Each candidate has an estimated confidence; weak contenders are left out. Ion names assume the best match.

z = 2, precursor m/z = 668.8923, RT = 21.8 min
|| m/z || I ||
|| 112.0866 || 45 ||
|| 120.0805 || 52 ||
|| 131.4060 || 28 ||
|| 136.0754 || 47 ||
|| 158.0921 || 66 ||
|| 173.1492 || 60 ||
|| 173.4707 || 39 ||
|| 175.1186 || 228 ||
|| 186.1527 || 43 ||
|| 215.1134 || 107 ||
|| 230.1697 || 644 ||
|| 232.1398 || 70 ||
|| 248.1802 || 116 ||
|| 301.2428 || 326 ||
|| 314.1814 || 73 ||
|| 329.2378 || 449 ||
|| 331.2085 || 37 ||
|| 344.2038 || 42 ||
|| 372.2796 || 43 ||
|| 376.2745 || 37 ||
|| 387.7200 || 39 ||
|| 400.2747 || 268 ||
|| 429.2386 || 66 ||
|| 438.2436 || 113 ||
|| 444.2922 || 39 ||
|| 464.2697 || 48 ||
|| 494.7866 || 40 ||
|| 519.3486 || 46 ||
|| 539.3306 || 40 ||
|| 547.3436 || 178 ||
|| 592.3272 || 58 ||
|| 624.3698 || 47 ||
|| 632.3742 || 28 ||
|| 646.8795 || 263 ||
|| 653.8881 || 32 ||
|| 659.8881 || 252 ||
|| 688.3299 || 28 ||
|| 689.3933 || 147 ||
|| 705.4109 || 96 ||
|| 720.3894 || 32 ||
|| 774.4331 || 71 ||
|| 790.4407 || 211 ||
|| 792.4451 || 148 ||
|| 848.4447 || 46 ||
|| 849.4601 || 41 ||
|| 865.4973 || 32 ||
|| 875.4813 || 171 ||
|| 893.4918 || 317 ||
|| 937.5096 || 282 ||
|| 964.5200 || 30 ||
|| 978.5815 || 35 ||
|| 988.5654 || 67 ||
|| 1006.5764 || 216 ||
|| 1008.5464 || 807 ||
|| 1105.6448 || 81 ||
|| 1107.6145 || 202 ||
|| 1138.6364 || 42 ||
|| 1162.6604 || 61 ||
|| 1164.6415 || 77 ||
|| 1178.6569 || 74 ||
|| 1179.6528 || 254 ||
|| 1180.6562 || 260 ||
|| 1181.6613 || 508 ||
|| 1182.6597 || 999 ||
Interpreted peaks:
175.1186	y1
232.1398	y2
331.2085	y3
444.2922	y4
632.3742	y6
689.3933	y7
790.4407	y8
937.5096	y9
1008.5464	y10
329.2378	b1
400.2747	b2
547.3436	b3
705.4109	b5
792.4451	b6
893.4918	b7
1006.5764	b8
1105.6448	b9
1162.6604	b10
158.0921	y1-NH3
215.1134	y2-NH3
314.1814	y3-NH3
774.4331	b6-H2O
875.4813	b7-H2O
988.5654	b8-H2O
301.2428	a1
372.2796	a2
519.3486	a3
865.4973	a7
978.5815	a8
659.8881	prec-H2O++
112.0866	immonium R-NH3
120.0805	immonium F
230.1697	tag ion
Top hit: (tmt)-VAFTGSTLVGR, 99%
Elemental formula: C57[13C]4H102N15[15N]O17 | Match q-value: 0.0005 | Source protein: aldehyde dehydrogenase (NAD(+)) (CTHT_0006570, G0RYG1) | Taxon: Chaetomium thermophilum | Precursor neutral mass: 1335.770 Da | Order not fixed by the main ion series: none

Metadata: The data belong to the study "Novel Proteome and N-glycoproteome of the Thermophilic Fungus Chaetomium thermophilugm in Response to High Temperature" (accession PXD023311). The biological material was derived from Thermochaetoides thermophila. Sample conditions: strain: CGMCC 3.17990; material: mycelium; medium: CCM medium; time: 3 days growth; temperature: 30, 50 and 55 °C mixed in one TMT set; fraction: 16. The protease here was trypsin. Instrument = Q Exactive Plus; fragmentation = HCD.